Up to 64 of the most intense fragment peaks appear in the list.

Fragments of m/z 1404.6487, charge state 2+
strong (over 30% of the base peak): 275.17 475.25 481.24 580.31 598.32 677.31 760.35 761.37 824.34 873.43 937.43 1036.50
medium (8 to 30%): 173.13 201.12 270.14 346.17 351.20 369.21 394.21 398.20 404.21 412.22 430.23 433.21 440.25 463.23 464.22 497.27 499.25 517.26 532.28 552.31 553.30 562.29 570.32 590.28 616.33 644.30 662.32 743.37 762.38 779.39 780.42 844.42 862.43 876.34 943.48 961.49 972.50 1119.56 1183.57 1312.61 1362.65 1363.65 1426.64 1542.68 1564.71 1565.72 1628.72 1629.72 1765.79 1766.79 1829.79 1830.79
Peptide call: SLAGTSVYTVSNSDNEFVLM(ox)SDAEGAK 99%
PTMs: oxidation on M20
Formula: C118H186N30O47S
Mass error: +0.8 ppm
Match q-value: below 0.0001
Source protein: Protein TIC 22, chloroplastic (TIC22, Q9ZST9)
Precursor neutral mass: 2807.283 Da
Fragment annotation: 173.13 [a2] | 201.12 [b2] | 275.17 [y3] | 404.21 [y4] | 412.22 [b5-H2O] | 430.23 [b5] | 475.25 [y5] | 499.25 [b6-H2O] | 517.26 [b6] | 590.28 [y6] | 598.32 [b7-H2O] | 616.33 [b7] | 677.31 [y7] | 760.35 [y8-CH4SO] | 779.39 [b8] | 824.34 [y8] | 862.43 [b9-H2O] | 873.43 [y9-CH4SO] | 937.43 [y9] | 961.49 [b10-H2O] | 972.50 [y10-CH4SO] | 1036.50 [y10] | 1119.56 [y11-CH4SO] | 1183.57 [y11] | 1312.61 [y12] | 1362.65 [y13-CH4SO] | 1363.65 [y13-CH4SO M+1] | 1426.64 [y13] | 1564.71 [y15-CH4SO] | 1565.72 [y15-CH4SO M+1] | 1628.72 [y15] | 1629.72 [y15 M+1] | 1765.79 [y17-CH4SO] | 1766.79 [y17-CH4SO M+1] | 1829.79 [y17] | 1830.79 [y17 M+1]

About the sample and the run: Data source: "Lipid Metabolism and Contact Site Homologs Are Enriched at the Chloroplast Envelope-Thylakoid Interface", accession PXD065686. Sample from Lathyrus oleraceus. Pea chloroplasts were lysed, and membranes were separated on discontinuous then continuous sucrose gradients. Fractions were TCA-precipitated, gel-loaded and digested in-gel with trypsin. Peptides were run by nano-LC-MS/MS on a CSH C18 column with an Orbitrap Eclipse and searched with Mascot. Sample details: material: chloroplast membrane fraction; extract: sucrose gradient membrane fraction, in-gel tryptic digest. Digestion protease: trypsin. Instrument for these spectra: Orbitrap Eclipse.